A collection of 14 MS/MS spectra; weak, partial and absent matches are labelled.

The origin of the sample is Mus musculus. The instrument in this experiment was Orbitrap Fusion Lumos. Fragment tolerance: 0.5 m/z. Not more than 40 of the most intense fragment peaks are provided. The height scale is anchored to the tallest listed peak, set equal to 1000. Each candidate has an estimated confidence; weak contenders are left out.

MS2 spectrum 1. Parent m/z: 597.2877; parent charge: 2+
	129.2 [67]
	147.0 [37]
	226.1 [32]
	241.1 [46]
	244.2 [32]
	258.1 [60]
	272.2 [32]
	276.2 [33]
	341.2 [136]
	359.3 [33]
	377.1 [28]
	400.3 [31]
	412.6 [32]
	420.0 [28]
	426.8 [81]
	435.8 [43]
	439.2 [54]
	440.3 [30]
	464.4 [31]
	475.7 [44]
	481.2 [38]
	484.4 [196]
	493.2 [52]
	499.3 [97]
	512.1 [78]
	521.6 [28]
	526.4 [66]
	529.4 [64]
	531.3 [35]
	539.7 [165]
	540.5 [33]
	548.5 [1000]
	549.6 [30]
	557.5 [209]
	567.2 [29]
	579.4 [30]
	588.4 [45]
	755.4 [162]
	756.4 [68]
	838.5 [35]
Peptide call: TRT[Phospho]PEERPK
Chance of being right: 98%
Error: +0.6 ppm; Residues whose order the peaks leave open: T1-R2, P4-E5
Explained peaks: 147.0 y1+ | 244.2 y2+ | 400.3 y3+ | 529.4 y4+ | 755.4 y6+ | 258.1 b2+ | 439.2 b3+ | 129.2 y1-H2O+ | 226.1 y2-H2O+ | 838.5 y7-H3PO4+ | 241.1 b2-NH3+ | 341.2 b3-H3PO4+ | 567.2 b5-H3PO4+ | 426.8 b7-H3PO4++ | 548.5 precursor-H3PO4++ | 588.4 precursor-H2O++ | 756.4 y6+ M+1

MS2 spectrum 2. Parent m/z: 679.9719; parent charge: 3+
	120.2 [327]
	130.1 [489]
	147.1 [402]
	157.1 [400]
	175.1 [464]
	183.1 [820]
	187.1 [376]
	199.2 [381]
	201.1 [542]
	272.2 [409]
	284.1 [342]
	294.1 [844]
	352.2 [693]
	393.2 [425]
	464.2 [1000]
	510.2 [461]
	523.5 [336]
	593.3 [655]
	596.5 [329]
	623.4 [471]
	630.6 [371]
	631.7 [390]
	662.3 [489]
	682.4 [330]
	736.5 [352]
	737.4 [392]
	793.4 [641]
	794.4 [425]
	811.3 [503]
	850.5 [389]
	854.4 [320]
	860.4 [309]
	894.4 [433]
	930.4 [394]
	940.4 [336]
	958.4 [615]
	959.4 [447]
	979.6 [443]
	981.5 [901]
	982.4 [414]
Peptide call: TPS[Phospho]PSFGGFVSTLSEASMR
Chance of being right: 60%
Not ruled out: T[Phospho]PSPSFGGFVSTLSEASMR [20%]; TPSPS[Phospho]FGGFVSTLSEASMR [15%]
Explained peaks, taking the likeliest candidate: 175.1 y1+ | 393.2 y3+ | 464.2 y4+ | 593.3 y5+ | 793.4 y7+ | 894.4 y8+ | 981.5 y9+ | 199.2 b2+ | 811.3 b8+ | 958.4 b9+ | 623.4 b12++ | 157.1 y1-H2O+ | 860.4 b9-H3PO4+ | 120.2 imm. F | 794.4 y7+ M+1 | 959.4 b9+ M+1 | 982.4 y9+ M+1

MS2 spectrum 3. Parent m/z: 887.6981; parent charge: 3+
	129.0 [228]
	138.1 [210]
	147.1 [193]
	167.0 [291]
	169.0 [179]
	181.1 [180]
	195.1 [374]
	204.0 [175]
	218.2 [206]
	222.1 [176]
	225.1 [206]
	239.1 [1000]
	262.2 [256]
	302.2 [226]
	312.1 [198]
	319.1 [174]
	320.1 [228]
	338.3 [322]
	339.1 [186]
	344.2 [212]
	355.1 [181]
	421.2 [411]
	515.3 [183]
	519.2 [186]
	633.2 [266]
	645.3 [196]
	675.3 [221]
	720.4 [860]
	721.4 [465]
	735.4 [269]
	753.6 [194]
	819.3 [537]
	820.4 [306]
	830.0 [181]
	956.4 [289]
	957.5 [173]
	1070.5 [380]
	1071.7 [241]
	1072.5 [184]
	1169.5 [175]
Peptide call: THVT[Phospho]PMDEEENEVNHVSGGQESR
Chance of being right: 99%
Error: -3.2 ppm; Residues whose order the peaks leave open: T1-H2, T4-E12, S17-E21
Explained peaks: 262.2 y2+ | 720.4 y7+ | 819.3 y8+ | 956.4 y9+ | 1070.5 y10+ | 1169.5 y11+ | 239.1 b2+ | 338.3 b3+ | 830.0 b22+++ | 320.1 b3-H2O+ | 421.2 b4-H3PO4+ | 519.2 y4+ or b4+ | 633.2 y6+ or b11-H3PO4++ | 721.4 y7+ M+1 | 820.4 y8+ M+1 | 957.5 y9+ M+1 | 1071.7 y10+ M+1

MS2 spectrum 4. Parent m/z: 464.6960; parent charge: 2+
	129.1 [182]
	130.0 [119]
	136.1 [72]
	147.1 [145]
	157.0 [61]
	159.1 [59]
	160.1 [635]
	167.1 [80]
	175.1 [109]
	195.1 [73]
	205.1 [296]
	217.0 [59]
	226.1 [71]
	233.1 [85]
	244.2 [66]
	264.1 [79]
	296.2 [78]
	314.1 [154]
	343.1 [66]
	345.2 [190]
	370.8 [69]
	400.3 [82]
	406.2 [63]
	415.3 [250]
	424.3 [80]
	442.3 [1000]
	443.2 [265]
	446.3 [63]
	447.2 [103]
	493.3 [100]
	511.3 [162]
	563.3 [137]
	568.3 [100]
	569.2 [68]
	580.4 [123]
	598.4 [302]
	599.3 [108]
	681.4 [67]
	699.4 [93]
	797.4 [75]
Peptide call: MTSS[Phospho]PPTK
Chance of being right: 80%
Not ruled out: MTS[Phospho]SPPTK [15%]
Explained peaks, taking the likeliest candidate: 147.1 y1+ | 345.2 y3+ | 442.3 y4+ | 797.4 y7+ | 233.1 b2+ | 681.4 b6+ | 129.1 y1-H2O+ | 424.3 y4-H2O+ | 511.3 y5-H3PO4+ | 296.2 y5-H2O++ | 598.4 y6-H3PO4+ | 699.4 y7-H3PO4+ | 205.1 a2+ | 443.2 y4+ M+1 | 599.3 y6-H3PO4+ M+1

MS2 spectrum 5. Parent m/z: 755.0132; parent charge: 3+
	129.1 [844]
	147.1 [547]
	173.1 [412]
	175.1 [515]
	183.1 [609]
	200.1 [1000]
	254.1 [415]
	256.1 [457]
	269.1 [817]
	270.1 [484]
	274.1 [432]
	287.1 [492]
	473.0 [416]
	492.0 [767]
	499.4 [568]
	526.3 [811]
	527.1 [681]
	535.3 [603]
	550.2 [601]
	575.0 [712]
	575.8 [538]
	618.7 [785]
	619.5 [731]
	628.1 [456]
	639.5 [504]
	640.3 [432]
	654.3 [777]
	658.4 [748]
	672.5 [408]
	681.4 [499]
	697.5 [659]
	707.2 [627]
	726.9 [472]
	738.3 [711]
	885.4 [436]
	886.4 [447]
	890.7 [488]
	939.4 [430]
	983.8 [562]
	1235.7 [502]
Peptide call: AQSVSLEGSAPSPS[Phospho]PTHTHHR
Chance of being right: 60%
Not ruled out: AQSVSLEGSAPS[Phospho]PSPTHTHHR [35%]
Explained peaks, taking the likeliest candidate: 175.1 y1+ | 550.2 y4+ | 885.4 y7+ | 618.7 y10++ | 939.4 y17++ | 200.1 b2+ | 287.1 b3+ | 473.0 b5+ | 738.3 b15++

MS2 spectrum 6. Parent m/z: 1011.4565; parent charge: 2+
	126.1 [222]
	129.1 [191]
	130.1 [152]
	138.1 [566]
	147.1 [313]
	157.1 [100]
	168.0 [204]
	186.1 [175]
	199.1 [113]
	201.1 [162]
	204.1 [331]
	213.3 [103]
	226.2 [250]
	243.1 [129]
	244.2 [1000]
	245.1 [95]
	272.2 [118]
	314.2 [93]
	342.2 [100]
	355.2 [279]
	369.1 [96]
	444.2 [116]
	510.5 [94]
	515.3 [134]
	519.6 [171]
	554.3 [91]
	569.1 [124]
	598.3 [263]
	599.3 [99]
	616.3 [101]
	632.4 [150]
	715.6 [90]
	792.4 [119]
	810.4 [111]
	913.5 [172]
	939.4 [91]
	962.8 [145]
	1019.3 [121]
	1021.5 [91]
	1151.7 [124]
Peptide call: EQTRT[Phospho]PDEVLEAEAEPK
Chance of being right: 90%
Not ruled out: EQT[Phospho]RTPDEVLEAEAEPK [10%]
Error: -0.3 ppm; Residues whose order the peaks leave open: E1-R4, T5-E13, A14-E15
Explained peaks, taking the likeliest candidate: 147.1 y1+ | 244.2 y2+ | 444.2 y4+ | 515.3 b4+ | 129.1 y1-H2O+ | 226.2 y2-H2O+ | 355.2 y3-H2O+ | 342.2 b3-NH3+ | 598.3 b5-H3PO4+ | 810.4 b7-H3PO4+ | 939.4 b8-H3PO4+ | 1019.3 b8-H2O+ | 1151.7 b10-H3PO4+ | 962.8 precursor-H3PO4++ | 599.3 b5-H3PO4+ M+1

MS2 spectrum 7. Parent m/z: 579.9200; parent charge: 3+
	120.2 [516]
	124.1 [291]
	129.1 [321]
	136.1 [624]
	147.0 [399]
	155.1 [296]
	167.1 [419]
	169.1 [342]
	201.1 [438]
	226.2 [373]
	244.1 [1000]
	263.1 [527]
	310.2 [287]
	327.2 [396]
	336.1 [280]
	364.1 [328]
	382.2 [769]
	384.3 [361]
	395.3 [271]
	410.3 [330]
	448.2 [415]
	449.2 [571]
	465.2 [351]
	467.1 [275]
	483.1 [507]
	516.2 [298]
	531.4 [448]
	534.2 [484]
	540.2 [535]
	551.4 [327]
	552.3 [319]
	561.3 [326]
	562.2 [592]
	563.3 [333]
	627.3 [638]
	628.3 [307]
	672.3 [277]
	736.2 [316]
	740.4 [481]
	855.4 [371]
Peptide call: GM[Oxidation]YDGPVFDLTTT[Phospho]PK
Chance of being right: 90%
Not ruled out: GM[Oxidation]YDGPVFDLTT[Phospho]TPK [5%]
Error: +0.8 ppm; Residues whose order the peaks leave open: G1-D4, T11-T13
Explained peaks, taking the likeliest candidate: 147.0 y1+ | 244.1 y2+ | 627.3 y5+ | 740.4 y6+ | 855.4 y7+ | 551.4 y9++ | 483.1 b4+ | 540.2 b5+ | 736.2 b7+ | 129.1 y1-H2O+ | 226.2 y2-H2O+ | 327.2 y3-H3PO4+ | 120.2 imm. F | 136.1 imm. Y

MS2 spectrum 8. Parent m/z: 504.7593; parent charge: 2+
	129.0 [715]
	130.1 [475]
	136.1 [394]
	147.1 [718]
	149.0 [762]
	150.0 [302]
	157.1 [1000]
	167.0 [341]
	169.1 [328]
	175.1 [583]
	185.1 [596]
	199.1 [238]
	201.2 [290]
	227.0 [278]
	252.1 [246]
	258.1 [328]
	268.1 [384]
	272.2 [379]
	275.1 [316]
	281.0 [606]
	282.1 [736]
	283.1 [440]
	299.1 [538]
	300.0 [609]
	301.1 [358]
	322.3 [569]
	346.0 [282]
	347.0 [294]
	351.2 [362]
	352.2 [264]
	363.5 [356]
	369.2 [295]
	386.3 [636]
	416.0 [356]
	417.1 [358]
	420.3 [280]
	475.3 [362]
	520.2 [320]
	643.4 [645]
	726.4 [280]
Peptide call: ALT[Phospho]PASLQK
Chance of being right: 99%
Error: -1.2 ppm; Residues whose order the peaks leave open: A1-L2, P4-A5, S6-L7
Explained peaks: 147.1 y1+ | 275.1 y2+ | 475.3 y4+ | 643.4 y6+ | 322.3 y6++ | 185.1 b2+ | 726.4 y7-H3PO4+ | 420.3 y8-H3PO4++ | 167.0 b2-H2O+ | 268.1 b3-H3PO4+ | 157.1 a2+

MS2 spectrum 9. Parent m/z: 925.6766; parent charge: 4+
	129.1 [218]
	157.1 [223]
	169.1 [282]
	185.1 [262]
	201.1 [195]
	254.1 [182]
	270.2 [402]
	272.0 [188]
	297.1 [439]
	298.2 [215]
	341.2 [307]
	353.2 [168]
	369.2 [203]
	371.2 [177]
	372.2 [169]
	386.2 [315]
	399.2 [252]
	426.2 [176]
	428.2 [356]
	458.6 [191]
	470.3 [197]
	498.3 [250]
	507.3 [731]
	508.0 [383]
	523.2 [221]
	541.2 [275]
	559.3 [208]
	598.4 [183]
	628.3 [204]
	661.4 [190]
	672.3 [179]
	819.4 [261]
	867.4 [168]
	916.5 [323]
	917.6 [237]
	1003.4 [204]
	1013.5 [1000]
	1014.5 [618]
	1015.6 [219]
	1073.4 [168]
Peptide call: unknown

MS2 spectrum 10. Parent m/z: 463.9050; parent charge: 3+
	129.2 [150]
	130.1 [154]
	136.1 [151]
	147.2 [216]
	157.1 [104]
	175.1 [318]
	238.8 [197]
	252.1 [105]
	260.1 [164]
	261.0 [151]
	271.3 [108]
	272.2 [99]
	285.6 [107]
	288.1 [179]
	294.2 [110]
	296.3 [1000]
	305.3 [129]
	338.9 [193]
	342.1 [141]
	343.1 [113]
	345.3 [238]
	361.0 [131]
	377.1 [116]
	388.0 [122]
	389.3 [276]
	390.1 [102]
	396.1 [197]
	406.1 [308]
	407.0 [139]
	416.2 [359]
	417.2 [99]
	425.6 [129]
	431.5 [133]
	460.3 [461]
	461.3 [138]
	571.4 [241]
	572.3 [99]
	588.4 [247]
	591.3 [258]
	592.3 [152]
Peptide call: HRLS[Phospho]DLQATLR
Chance of being right: 98%
Error: +0.4 ppm; Residues whose order the peaks leave open: H1-R2, L3-D5, T9-L10
Explained peaks: 175.1 y1+ | 389.3 y3+ | 460.3 y4+ | 588.4 y5+ | 294.2 b2+ | 345.3 b5++ | 406.1 b10+++ | 157.1 y1-H2O+ | 238.8 b4-H3PO4++ | 591.3 b5-H3PO4+ | 296.3 b5-H3PO4++ | 288.1 y2+ or b4++ | 431.5 precursor-H3PO4+++ | 390.1 y3+ M+1 | 461.3 y4+ M+1

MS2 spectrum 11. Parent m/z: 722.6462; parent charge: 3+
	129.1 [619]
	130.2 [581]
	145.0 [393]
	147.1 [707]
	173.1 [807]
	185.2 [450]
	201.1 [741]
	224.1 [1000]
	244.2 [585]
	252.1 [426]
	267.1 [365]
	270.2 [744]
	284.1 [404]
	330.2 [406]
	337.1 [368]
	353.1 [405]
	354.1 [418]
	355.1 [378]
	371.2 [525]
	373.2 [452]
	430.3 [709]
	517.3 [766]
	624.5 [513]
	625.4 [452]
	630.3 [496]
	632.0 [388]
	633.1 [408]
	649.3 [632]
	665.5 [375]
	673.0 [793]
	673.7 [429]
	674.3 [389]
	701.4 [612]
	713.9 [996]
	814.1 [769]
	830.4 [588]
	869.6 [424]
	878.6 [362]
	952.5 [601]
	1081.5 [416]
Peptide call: ATS[Phospho]AETVESENHEALSGPEK
Chance of being right: 75%
Not ruled out: AT[Phospho]SAETVESENHEALSGPEK [10%]; ATSAET[Phospho]VESENHEALSGPEK [10%]
Explained peaks, taking the likeliest candidate: 147.1 y1+ | 373.2 y3+ | 430.3 y4+ | 517.3 y5+ | 630.3 y6+ | 701.4 y7+ | 830.4 y8+ | 1081.5 y10+ | 649.3 y12++ | 713.9 y13++ | 814.1 y15++ | 878.6 y16++ | 665.5 y18+++ | 173.1 b2+ | 129.1 y1-H2O+ | 145.0 a2+

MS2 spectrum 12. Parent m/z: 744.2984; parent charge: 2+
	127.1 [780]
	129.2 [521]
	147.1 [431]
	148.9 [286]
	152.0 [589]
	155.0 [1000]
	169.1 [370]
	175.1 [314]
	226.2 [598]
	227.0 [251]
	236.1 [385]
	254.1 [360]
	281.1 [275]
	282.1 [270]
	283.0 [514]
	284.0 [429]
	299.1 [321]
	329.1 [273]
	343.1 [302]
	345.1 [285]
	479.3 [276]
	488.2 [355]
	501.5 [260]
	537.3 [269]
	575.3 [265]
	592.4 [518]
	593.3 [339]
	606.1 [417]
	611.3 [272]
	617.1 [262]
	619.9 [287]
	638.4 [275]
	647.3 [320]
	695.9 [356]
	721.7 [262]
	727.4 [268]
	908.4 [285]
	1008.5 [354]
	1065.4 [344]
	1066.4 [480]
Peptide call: GPVAGTGEDSESSS[Phospho]K
Chance of being right: 35%
Not ruled out: GPVAGTGEDSES[Phospho]SSK [25%]; GPVAGTGEDSESS[Phospho]SK [25%]; GPVAGTGEDS[Phospho]ESSSK [5%]
Explained peaks, taking the likeliest candidate: 147.1 y1+ | 488.2 y4+ | 617.1 y5+ | 155.0 b2+ | 254.1 b3+ | 129.2 y1-H2O+ | 606.1 y6-H3PO4+ | 1008.5 y10-H3PO4+ | 1065.4 y11-H3PO4+ | 236.1 b3-H2O+ | 127.1 a2+ | 226.2 a3+

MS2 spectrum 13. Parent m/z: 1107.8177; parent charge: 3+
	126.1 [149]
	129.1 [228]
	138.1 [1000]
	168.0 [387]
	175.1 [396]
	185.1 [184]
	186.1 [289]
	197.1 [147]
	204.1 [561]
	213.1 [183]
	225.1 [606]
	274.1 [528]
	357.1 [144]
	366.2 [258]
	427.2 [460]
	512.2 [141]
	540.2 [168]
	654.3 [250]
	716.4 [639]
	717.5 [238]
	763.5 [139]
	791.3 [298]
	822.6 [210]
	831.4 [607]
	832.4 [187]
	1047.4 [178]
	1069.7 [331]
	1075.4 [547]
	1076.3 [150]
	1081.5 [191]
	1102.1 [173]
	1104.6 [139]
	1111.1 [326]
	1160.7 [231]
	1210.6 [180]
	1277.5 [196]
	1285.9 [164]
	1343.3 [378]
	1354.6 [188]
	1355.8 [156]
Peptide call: HSSDINHLVTQGRES[Phospho]PEGSYTDDANQEVR
Chance of being right: 70%
Not ruled out: HSSDINHLVT[Phospho]QGRESPEGSYTDDANQEVR [25%]
Explained peaks, taking the likeliest candidate: 175.1 y1+ | 274.1 y2+ | 716.4 y6+ | 831.4 y7+ | 1047.4 y9+ | 1210.6 y10+ | 1354.6 y12+ | 225.1 b2+ | 427.2 b4+ | 540.2 b5+ | 654.3 b6+ | 791.3 b7+ | 1104.6 b10+ | 1111.1 y20-H3PO4++ | 1160.7 y21-H3PO4++ | 1285.9 y23-H3PO4++ | 822.6 b15-H3PO4++ | 197.1 a2+ | 512.2 a5+ | 1075.4 precursor-H3PO4+++ | 1102.1 precursor-H2O+++ | 717.5 y6+ M+1 | 832.4 y7+ M+1 | 1355.8 y12+ M+1

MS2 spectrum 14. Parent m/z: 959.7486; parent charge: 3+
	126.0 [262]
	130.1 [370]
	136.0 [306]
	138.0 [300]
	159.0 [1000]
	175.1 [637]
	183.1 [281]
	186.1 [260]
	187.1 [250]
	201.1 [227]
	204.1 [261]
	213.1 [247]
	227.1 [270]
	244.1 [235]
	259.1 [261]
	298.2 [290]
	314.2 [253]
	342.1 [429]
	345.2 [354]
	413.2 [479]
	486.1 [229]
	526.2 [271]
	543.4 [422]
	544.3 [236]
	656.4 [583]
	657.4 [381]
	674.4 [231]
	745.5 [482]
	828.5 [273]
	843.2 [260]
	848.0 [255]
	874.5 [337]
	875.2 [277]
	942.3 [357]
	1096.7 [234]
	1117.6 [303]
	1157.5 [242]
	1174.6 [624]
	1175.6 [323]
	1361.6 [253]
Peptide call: unassigned